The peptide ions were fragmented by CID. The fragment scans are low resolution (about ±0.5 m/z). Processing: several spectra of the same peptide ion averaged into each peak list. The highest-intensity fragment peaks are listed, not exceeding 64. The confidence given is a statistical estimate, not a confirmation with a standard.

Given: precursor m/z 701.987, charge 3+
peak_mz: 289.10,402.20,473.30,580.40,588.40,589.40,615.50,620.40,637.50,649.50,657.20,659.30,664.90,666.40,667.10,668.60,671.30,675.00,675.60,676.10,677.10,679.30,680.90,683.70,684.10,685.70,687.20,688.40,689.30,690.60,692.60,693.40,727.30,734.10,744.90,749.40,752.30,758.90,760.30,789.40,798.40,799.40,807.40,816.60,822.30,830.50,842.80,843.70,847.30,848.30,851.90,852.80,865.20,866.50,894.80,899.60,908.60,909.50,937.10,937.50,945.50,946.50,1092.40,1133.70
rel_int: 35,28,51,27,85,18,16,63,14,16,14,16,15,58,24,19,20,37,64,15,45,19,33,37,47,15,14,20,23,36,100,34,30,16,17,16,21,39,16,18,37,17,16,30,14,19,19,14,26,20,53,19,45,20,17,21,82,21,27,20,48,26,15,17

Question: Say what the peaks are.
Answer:
588.40: y6
908.60: b15++
620.40: y11++
851.90: b14++
473.30: y5
945.50: y9
677.10: y12++
758.90: b12++
289.10: y3
816.60: b13++
402.20: y4
937.10: b16++
580.40: b9++
946.50: y9 M+1
752.30: b6
899.60: b15-H2O++
842.80: b14-H2O++
830.50: y8
589.40: y6 M+1
659.30: y17+++
807.40: b13-H2O++
1092.40: y10

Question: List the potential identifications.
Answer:
1. EHEPC[+57.0215]VIFM[+15.9949]DEIDAIGGR (confidence 99%)

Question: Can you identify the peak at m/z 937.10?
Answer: The ion b16++ accounts for m/z 937.10: the first 16 residues (EHEPCVIFMDEIDAIG), charge 2+.